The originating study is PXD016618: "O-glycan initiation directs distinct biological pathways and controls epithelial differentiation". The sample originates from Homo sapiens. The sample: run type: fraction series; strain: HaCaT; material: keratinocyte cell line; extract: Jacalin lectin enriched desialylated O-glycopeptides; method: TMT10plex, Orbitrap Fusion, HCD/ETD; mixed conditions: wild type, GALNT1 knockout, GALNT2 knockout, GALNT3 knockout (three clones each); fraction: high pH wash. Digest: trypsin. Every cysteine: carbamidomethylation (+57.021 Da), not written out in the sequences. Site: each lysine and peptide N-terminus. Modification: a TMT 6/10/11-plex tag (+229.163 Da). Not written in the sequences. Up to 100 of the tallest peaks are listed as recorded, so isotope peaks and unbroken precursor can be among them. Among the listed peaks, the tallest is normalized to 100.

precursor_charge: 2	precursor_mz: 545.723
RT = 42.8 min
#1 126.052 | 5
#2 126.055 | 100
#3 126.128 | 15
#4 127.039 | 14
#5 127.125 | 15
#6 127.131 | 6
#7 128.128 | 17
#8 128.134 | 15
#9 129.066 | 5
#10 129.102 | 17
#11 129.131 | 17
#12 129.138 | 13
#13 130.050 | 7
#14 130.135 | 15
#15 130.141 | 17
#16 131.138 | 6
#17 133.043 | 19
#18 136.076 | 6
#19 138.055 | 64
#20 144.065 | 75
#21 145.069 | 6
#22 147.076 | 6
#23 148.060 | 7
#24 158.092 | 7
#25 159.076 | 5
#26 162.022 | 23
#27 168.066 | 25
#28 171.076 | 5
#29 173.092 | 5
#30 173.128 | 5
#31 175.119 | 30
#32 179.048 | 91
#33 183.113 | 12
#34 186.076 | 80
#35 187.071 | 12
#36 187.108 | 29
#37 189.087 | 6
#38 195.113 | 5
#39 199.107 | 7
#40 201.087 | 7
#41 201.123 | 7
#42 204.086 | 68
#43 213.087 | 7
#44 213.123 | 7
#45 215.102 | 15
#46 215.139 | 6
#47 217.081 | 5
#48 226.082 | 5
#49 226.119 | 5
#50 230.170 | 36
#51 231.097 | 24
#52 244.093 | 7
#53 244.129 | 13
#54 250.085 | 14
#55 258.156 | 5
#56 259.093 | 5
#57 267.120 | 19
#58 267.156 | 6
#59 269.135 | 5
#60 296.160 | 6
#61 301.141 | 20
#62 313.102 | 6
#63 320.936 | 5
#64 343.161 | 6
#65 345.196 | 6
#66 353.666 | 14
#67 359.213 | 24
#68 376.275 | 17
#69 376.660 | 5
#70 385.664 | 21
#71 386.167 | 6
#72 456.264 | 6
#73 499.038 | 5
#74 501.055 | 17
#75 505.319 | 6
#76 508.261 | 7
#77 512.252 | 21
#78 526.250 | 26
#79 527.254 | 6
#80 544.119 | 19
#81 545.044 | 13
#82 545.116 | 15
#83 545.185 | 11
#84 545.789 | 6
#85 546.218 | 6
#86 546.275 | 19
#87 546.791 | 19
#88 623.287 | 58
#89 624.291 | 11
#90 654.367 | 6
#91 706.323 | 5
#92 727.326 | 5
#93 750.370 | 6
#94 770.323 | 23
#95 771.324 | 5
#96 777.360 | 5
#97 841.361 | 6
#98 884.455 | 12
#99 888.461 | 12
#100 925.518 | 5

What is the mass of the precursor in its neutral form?
That works out to 1089.431 Da: (m/z − 1.00728) × 2.

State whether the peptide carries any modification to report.
Yes. Present: oxidation on M4.

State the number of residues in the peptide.
Residue count: 7.

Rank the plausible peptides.
YDDM(+15.99)AAC [confident, 99%]

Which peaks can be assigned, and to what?
- reporter ion, 126.128
- reporter ion, 127.125
- reporter ion, 127.131
- reporter ion, 128.128
- reporter ion, 128.134
- reporter ion, 129.131
- reporter ion, 129.138
- reporter ion, 130.135
- reporter ion, 130.141
- reporter ion, 131.138
- imm. C(cam), 133.043
- imm. Y, 136.076
- y1, 179.048
- cleaved tag, 230.170
- y2, 250.085
- b2, 508.261
- b3, 623.287
- b3+i, 624.291
- b4-CH4SO, 706.323
- b4, 770.323
- b4+i, 771.324
- b5-CH4SO, 777.360
- b5, 841.361